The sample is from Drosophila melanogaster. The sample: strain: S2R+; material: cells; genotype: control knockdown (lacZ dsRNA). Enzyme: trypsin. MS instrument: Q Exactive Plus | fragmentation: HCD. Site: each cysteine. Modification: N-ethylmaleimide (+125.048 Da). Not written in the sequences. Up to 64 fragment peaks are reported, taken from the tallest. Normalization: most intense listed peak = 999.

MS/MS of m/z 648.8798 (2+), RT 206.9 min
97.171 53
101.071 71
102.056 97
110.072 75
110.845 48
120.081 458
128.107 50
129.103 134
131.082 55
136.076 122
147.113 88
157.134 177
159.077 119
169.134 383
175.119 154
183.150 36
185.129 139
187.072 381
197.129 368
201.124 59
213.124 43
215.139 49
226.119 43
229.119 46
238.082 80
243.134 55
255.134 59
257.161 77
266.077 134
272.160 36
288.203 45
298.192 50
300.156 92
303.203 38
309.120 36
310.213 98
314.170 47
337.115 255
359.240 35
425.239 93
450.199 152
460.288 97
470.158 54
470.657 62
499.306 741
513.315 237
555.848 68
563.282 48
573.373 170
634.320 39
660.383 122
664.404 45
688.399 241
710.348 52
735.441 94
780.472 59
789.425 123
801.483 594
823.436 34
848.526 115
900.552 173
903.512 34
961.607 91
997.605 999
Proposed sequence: DALPVLDITALR (confidence 99%)
Modifications: none; Chemical formula: C58H101N15O18; Calculated monoisotopic mass: 1295.7449 Da; Bond coverage: 10 of 11; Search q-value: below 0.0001; Protein: E3 ubiquitin-protein ligase hyd (hyd, P51592); Observed mass: 1295.745 Da
Fragment annotation:
- y9, 997.605
- y9++, 499.306
- y7, 801.483
- internal PV-CO, 169.134
- b2, 187.072
- internal PV, 197.129
- y6, 688.399
- internal AL-CO, 157.134
- y8, 900.552
- y5, 573.373
- y1, 175.119
- internal AL, 185.129
- a2, 159.077
- internal LPV, 310.213
- y4, 460.288
- internal PVLD, 425.239
- b3, 300.156
- y10++, 555.848
- internal LD-CO, 201.124
- internal IT, 215.139
- internal LD, 229.119
- y2, 288.203
- a3, 272.160
- y3, 359.240